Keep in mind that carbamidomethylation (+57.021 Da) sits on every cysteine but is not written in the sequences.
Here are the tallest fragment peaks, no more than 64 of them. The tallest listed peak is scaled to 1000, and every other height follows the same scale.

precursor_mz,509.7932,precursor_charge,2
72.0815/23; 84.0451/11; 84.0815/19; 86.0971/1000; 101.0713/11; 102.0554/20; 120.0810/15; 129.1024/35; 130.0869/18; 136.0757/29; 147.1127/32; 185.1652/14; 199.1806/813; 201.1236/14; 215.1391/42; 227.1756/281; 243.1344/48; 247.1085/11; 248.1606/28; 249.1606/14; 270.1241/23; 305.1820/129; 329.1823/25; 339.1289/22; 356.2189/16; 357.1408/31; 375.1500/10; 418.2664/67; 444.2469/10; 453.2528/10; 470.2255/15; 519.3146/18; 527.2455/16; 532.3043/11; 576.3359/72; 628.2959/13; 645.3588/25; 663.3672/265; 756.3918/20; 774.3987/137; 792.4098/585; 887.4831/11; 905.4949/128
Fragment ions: 147.11 -> y1 +K; 248.16 -> y2 +T; 305.18 -> y3 +G; 418.27 -> y4 +L; 519.31 -> y5 +T; 576.34 -> y6 +G; 663.37 -> y7 +S; 792.41 -> y8 +E; 905.49 -> y9 +L; 453.25 -> y9++; 227.18 -> b2 +LL; 356.22 -> b3 +E; 129.10 -> y1-H2O; 130.09 -> y1-NH3; 645.36 -> y7-H2O; 774.40 -> y8-H2O; 887.48 -> y9-H2O; 444.25 -> y9-H2O++; 199.18 -> a2; 215.14 -> internal-TL; 243.13 -> internal-LE; 329.18 -> internal-GTLG; 375.15 -> internal-ESGT; 84.05 -> imm E-H2O; 84.08 -> imm K-NH3; 86.10 -> imm L/I; 102.06 -> imm E
Peptide call: LLESGTLGTK
How sure: firm
Mods: none
Protein: Ubiquitin-like modifier-activating enzyme 1 (UBA1, P22314)
Position in protein: 595-604
Species: Homo sapiens
Measured neutral mass: 1017.572 Da
Stretches of unproven order: none

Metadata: Sample origin: Homo sapiens. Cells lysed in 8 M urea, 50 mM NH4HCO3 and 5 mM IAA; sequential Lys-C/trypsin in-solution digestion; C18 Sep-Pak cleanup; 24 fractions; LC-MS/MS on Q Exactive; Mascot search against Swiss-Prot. Experimental condition: run type: fraction series; strain: MHCC97H; material: cells; health: hepatocellular carcinoma; method: Q Exactive, data-dependent LC-MS/MS; fraction: fraction 5. Ions fragmented via HCD.